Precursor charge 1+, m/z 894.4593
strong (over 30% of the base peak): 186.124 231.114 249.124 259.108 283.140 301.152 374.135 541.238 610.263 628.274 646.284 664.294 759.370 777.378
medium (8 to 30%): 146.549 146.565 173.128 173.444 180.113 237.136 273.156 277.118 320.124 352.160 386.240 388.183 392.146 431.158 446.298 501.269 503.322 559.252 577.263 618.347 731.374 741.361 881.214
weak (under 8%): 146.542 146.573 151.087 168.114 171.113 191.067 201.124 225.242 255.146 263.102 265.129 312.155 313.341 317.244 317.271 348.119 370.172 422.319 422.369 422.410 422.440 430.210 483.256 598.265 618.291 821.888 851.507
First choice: EFDGKSLV, secure
Modifications: none
Elemental formula: C40H63N9O14
Calculated monoisotopic mass: 893.4494 Da
Intensity explained: 41%
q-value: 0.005
Precursor neutral mass: 893.452 Da
Order not fixed by the main ion series: E1-F2
Marked peaks: 249.12 -> a2, 255.15 -> int(GKS-H2O), 273.16 -> int(GKS), 277.12 -> b2, 301.15 -> int(DGK), 320.12 -> int(FDG), 386.24 -> int(GKSL), 388.18 -> int(DGKS), 392.15 -> b3, 431.16 -> b4-H2O, 446.30 -> y4, 503.32 -> y5, 559.25 -> b5-H2O, 577.26 -> b5, 618.35 -> y6, 646.28 -> b6-H2O, 664.29 -> b6, 759.37 -> b7-H2O, 777.38 -> b7

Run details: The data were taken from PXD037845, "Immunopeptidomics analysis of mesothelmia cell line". Origin (species): Homo sapiens. The peptides went into the measurement without being digested by a protease. MS/MS acquired on Orbitrap Fusion.